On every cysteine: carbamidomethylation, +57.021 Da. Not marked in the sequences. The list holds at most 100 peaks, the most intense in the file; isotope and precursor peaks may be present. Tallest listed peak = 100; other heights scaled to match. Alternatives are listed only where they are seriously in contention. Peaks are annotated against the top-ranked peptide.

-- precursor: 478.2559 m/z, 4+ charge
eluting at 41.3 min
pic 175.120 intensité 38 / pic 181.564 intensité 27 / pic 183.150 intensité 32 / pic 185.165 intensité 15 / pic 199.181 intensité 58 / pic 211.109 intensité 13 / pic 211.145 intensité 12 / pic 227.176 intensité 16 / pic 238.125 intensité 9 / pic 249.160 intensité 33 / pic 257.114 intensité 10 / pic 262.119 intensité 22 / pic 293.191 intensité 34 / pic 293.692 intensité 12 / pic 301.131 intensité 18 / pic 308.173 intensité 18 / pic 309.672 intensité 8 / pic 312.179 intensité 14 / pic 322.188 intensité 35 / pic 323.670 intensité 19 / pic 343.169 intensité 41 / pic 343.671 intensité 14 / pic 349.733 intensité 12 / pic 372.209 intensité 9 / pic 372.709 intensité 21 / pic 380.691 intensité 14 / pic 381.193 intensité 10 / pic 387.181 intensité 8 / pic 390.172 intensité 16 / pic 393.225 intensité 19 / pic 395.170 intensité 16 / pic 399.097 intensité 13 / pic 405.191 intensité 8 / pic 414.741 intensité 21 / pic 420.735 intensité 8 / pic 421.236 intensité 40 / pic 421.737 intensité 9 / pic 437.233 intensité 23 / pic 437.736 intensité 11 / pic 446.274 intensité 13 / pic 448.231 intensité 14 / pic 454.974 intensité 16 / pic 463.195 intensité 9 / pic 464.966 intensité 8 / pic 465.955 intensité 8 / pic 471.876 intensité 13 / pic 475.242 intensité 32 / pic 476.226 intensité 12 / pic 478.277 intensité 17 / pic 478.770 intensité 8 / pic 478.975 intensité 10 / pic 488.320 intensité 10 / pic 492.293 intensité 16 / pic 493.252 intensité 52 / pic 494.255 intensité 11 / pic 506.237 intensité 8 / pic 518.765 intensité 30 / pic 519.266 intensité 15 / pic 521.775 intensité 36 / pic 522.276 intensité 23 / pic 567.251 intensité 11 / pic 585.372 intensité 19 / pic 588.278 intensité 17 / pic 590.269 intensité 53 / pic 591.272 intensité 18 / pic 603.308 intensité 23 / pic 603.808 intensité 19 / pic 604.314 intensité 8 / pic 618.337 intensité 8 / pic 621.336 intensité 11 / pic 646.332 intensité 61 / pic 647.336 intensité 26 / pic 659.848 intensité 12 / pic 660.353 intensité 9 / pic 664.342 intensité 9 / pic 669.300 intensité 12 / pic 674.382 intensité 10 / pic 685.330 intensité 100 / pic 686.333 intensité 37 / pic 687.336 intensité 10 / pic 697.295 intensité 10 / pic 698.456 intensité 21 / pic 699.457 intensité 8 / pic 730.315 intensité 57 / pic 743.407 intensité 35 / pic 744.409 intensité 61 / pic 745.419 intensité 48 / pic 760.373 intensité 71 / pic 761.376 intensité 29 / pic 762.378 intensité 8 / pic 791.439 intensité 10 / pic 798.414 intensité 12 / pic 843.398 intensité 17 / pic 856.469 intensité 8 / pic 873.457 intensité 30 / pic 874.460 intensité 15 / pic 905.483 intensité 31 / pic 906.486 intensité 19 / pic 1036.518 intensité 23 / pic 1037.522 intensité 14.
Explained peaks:
- y5, 760.373
- b5-H2O, 646.332
- y4, 590.269
- y1, 175.120
- y3, 475.242
- y6, 873.457
- y7 2+, 518.765
- y5 isotope, 761.376
- b5-H2O isotope, 647.336
- y6 2+, 437.233
- y7, 1036.518
- b5-H2O 2+, 323.670
- y4 isotope, 591.272
- internal-K[+42.0106]HK[+42.0106], 478.277
- y6 isotope, 874.460
- y7 2+ isotope, 519.266
- y5 2+, 380.691
- y2, 312.179
- y7 isotope, 1037.522
- b4-H2O, 476.226
- y6 2+ isotope, 437.736
- y5 2+ isotope, 381.193
- b5, 664.342
- y3 2+, 238.125
- y5 2nd isotope, 762.378
- b7-H2O, 856.469
Peptide: EGK[+42.0106]HK[+42.0106]PIYLK[+42.0106]DYHR
Certainty: favoured, 80%

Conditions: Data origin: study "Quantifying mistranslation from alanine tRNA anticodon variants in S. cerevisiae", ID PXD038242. The sample was obtained from Saccharomyces cerevisiae. Recorded for this sample: material: cells; medium: medium lacking leucine and uracil. Digested with trypsin. The instrument in this experiment was Orbitrap Eclipse; ions were fragmented by HCD.